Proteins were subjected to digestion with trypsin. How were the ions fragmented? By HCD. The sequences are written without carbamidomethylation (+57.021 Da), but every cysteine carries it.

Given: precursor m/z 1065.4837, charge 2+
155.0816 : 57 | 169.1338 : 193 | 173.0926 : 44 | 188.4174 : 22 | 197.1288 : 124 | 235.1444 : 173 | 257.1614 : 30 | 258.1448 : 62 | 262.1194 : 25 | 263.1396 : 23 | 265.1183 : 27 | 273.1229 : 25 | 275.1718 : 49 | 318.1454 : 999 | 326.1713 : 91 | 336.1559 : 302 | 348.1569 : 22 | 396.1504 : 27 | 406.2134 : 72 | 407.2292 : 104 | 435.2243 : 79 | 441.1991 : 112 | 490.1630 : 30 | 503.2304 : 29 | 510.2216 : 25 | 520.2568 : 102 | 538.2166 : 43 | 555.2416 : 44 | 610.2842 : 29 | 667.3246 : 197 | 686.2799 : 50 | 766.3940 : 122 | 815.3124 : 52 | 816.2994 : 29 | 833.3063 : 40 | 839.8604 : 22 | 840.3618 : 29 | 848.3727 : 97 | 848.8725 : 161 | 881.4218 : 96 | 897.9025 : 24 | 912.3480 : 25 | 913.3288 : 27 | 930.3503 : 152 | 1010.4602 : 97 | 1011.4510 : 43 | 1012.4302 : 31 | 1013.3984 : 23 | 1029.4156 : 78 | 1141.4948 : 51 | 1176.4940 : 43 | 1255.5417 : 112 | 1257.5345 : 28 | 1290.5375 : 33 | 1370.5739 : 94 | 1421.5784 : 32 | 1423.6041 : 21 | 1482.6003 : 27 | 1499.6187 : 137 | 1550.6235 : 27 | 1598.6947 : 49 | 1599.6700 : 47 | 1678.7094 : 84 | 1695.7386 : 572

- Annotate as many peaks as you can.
  155.0816 (b2-18), 169.1338 (int(VP-28)), 173.0926 (b2), 197.1288 (int(VP)), 235.1444 (int(YV-28)), 257.1614 (y2-18), 258.1448 (y2-17), 262.1194 (int(FN)), 263.1396 (int(YV)), 265.1183 (int(TY)), 275.1718 (y2), 318.1454 (b3-18), 326.1713 (int(PVE)), 336.1559 (b3), 406.2134 (y3), 407.2292 (a4), 435.2243 (b4), 441.1991 (int(PVED)), 490.1630 (int(EDNM)), 503.2304 (y4-17), 520.2568 (y4), 555.2416 (int(PVEDN)), 667.3246 (y5), 686.2799 (int(PVEDNM)), 766.3940 (y6), 839.8604 (y14-17^2+), 840.3618 (y14-17^2+ M+1), 848.3727 (y14^2+), 848.8725 (y14^2+ M+1), 881.4218 (y7), 897.9025 (y15^2+), 1010.4602 (y8), 1141.4948 (y9), 1255.5417 (y10), 1370.5739 (y11), 1482.6003 (y12-17), 1499.6187 (y12), 1598.6947 (y13), 1678.7094 (y14-17), 1695.7386 (y14)

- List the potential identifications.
  ATYVPVEDNMEDVFNMQK (prob. 99%)

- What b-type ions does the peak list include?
  b2, b3 and b4.

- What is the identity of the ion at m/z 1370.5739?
  It is y11 at m/z 1370.5739: the last 11 residues (DNMEDVFNMQK), charge 1+.

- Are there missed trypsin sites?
  Zero missed sites.

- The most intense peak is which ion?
  m/z 318.1454 represents b3-18, namely the first 3 residues (ATY), charge 1+ after loss of water.